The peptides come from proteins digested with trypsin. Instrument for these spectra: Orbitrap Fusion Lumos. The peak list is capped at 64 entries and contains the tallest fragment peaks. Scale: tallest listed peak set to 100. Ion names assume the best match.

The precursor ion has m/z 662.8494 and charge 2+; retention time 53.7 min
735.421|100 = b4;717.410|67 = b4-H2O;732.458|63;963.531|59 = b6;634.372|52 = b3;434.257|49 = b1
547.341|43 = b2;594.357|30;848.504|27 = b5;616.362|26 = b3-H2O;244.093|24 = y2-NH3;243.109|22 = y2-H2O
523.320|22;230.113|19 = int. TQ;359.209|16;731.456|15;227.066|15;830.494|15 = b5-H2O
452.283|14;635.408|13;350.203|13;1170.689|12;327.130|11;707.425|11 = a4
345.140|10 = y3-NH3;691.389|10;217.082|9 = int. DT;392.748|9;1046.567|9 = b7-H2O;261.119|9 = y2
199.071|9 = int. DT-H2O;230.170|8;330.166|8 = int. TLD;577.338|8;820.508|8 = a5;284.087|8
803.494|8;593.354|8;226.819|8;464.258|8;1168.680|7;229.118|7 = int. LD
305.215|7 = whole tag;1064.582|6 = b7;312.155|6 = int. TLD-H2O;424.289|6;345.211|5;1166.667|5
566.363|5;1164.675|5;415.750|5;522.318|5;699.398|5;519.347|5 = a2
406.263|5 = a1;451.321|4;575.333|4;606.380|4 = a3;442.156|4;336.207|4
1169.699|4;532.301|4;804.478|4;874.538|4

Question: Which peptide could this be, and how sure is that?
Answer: [TMTpro]-ELSTLDTQN (99%)
Probable co-eluting peptide: [TMTpro]-FAAPPSK[TMTpro], charge 2, m/z 663.41; its peaks: y1 at 451.321, b2 at 523.320, b3 at 594.357, y3 at 635.408, y4 at 732.458, y5 at 803.494, y6 at 874.538